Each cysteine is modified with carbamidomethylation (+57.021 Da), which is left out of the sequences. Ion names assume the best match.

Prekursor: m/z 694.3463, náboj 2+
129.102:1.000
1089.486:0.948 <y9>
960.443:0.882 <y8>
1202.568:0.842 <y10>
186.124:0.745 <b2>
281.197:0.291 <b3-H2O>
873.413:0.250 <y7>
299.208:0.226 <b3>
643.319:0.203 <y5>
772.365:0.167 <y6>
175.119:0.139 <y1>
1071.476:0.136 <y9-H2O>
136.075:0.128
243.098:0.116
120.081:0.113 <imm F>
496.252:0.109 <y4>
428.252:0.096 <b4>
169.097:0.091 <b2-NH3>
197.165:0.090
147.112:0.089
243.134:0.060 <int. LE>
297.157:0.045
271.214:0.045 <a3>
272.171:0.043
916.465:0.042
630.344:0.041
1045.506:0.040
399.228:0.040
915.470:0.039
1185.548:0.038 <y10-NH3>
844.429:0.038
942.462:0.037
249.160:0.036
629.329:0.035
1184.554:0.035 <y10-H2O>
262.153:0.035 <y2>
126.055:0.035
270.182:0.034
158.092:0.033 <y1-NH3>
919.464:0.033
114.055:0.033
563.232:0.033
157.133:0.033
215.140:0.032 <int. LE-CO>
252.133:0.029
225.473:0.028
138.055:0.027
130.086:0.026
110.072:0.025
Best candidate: GKLESTEFSFSR
Conf.: almost certain, 99%
PTMs: none
Molecular formula: C61H94N16O21
Mass error: +0.1 ppm
Matched intensity: 72%
Order not fixed by the main ion series: G1-K2, S9-F10

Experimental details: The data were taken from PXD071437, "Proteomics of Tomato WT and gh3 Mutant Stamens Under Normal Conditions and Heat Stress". Origin (species): Solanum lycopersicum. enzyme=trypsin. Data acquired on Q Exactive.